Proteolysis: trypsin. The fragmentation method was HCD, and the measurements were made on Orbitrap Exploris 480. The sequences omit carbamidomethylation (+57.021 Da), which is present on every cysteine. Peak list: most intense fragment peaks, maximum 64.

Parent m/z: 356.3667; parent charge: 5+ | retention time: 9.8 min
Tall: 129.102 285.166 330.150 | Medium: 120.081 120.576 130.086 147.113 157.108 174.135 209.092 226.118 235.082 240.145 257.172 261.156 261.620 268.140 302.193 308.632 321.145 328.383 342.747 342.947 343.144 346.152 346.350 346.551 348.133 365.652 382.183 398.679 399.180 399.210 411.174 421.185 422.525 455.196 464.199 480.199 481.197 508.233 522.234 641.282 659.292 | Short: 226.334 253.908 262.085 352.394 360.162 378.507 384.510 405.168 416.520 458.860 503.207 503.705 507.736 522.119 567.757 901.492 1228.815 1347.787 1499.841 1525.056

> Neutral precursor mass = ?
Subtract 1.00728 from the m/z and multiply the result by 5: 1776.797 Da.

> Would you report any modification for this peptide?
None.

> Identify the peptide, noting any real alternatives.
RQNNNHFAHHTCNK (confident, 99%)

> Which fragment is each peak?
147.113 -> y1 +K, 261.156 -> y2 +N, 421.185 -> y3 +C, 522.234 -> y4 +T, 261.620 -> y4++, 659.292 -> y5 +H, 330.150 -> y5++, 398.679 -> y6++ +H, 507.736 -> y8++ +FA, 384.510 -> y9+++ +H, 422.525 -> y10+++ +N, 285.166 -> b2 +RQ, 399.210 -> b3 +N, 129.102 -> y1-H2O, 130.086 -> y1-NH3, 641.282 -> y5-H2O, 321.145 -> y5-H2O++, 268.140 -> b2-NH3, 382.183 -> b3-NH3, 257.172 -> a2, 262.085 -> internal-TC, 399.180 -> internal-NHF, 120.081 -> immonium F

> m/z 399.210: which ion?
m/z: 399.210 | Ion: b3 | Description: the first 3 residues (RQN), charge 1+

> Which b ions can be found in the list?
b2 and b3.

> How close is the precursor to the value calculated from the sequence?
Calculated m/z: 356.3668; error: -0.2 ppm.

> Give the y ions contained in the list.
y1, y2, y3, y4, y5, y6, y8, y9 and y10.